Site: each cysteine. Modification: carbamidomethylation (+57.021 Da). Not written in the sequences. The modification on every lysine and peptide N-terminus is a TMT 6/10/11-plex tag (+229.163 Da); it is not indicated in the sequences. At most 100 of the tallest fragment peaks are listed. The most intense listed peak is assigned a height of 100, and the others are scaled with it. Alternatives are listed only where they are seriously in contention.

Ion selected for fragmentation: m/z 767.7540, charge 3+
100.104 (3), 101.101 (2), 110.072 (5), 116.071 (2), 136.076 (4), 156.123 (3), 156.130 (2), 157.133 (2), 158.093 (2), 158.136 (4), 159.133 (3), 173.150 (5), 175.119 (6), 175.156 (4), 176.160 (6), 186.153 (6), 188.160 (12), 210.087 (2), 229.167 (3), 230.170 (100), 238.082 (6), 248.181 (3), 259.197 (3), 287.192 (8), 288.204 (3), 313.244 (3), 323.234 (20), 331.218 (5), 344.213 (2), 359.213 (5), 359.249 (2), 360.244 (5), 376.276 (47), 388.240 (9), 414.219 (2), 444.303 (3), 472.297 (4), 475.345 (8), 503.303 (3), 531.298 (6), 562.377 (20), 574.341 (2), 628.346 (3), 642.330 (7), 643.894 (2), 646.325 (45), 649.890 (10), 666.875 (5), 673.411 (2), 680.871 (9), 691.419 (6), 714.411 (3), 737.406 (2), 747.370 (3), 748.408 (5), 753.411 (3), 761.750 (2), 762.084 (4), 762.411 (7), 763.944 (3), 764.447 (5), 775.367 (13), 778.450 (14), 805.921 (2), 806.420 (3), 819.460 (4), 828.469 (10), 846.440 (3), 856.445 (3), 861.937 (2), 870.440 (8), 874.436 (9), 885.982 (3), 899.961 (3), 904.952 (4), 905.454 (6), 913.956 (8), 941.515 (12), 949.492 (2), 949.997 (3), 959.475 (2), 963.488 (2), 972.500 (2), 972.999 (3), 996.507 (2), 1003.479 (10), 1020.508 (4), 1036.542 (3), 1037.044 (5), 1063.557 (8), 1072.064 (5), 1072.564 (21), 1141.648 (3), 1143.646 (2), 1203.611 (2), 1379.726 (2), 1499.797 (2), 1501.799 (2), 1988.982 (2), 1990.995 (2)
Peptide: GTE[+14.0157]DEVEKYSESVK
Confidence: 90%
Modifications: methylation on E3 | Formula: C92[13C]12H168N19[15N]3O35 | Theoretical neutral mass: 2300.2356 Da | Error: +2.0 ppm | Explained intensity: 64% | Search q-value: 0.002 | Protein match: Tropomyosin beta chain (Tpm2, P58774) | Position in protein: 52-65 | Taxon: Mus musculus | Observed mass: 2300.240 Da | Order taken from the database: none
Interpreted peaks: 230.170 is whole tag, 376.276 is y1, 646.325 is b4, 562.377 is y3, 778.450 is y5, 775.367 is b5, 941.515 is y6, 828.469 is y10²⁺, 1003.479 is b7, 649.890 is y7²⁺, 388.240 is b2, 874.436 is b6, 680.871 is b8²⁺, 475.345 is y2, 870.440 is b11²⁺, 287.192 is b1, 913.956 is b12²⁺, 762.411 is b9²⁺, 531.298 is b3, 691.419 is y4, 905.454 is b12-H2O²⁺+i, 360.244 is a2, 764.447 is y9²⁺+i, 136.076 is immonium Y, 762.084 is prec-NH3³⁺, 819.460 is y10-H2O²⁺, 904.952 is b12-H2O²⁺, 806.420 is b10²⁺+i, 747.370 is a5, 763.944 is y9²⁺, 714.411 is y8²⁺, 503.303 is a3, 846.440 is a6, 885.982 is y11²⁺, 259.197 is a1, 737.406 is int EKYS, 963.488 is b13²⁺, 761.750 is prec-H2O³⁺, 359.249 is y1-NH3, 805.921 is b10²⁺, 673.411 is y4-H2O

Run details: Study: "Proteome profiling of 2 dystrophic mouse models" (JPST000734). This sample is of Mus musculus origin. Muscle cryosections lysed in SDS, filter-aided digestion with trypsin, TMT10plex labelling, IPG-IEF pH 3.7-4.9 peptide fractionation; nanoLC C18 with DMSO/formic acid gradient, Q Exactive data-dependent top-5 HCD. The proteins had been digested by trypsin. The mass spectrometer used was Q Exactive, with HCD as the fragmentation method.